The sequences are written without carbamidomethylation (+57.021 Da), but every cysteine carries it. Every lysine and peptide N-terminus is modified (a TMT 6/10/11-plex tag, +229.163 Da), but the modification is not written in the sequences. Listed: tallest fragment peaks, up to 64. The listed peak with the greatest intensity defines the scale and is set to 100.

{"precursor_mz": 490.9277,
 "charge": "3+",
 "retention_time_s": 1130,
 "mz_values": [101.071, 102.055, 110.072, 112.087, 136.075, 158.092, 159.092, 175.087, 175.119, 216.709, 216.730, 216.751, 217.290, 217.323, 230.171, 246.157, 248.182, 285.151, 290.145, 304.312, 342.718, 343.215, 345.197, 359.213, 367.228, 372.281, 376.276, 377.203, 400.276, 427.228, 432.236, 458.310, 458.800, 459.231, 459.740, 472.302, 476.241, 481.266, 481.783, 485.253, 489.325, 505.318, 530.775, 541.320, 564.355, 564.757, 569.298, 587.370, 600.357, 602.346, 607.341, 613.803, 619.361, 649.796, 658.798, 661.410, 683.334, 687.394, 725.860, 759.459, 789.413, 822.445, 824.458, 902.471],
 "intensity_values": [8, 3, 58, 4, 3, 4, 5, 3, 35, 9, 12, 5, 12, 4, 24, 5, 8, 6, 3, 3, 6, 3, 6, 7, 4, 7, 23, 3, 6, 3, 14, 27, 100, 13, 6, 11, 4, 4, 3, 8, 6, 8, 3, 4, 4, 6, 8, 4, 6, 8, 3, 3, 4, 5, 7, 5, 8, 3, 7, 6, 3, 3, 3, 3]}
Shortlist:
#1 ELQSTNHWAR, probability 0.99
Chemical formula: C61[13C]4H100N19[15N]O19 | Explained intensity: 37% | Precursor neutral mass: 1469.761 Da | Order not shown by the fragments: none
Fragment matches:
101.071: Q immonium
102.055: E immonium
110.072: H immonium
112.087: R-NH3 immonium
158.092: y_1-NH3
159.092: W immonium
175.119: y_1
230.171: whole tag
246.157: y_2
285.151: y_4++
359.213: b_1
432.236: y_3
472.302: b_2
485.253: prec-NH3+++
569.298: y_4
600.357: b_3
683.334: y_5
687.394: b_4
902.471: b_6

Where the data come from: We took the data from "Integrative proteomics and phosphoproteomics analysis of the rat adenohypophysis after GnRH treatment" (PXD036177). Organism(s): Rattus norvegicus. The peptides come from proteins digested with trypsin. Spectra were recorded on Q Exactive HF using HCD fragmentation.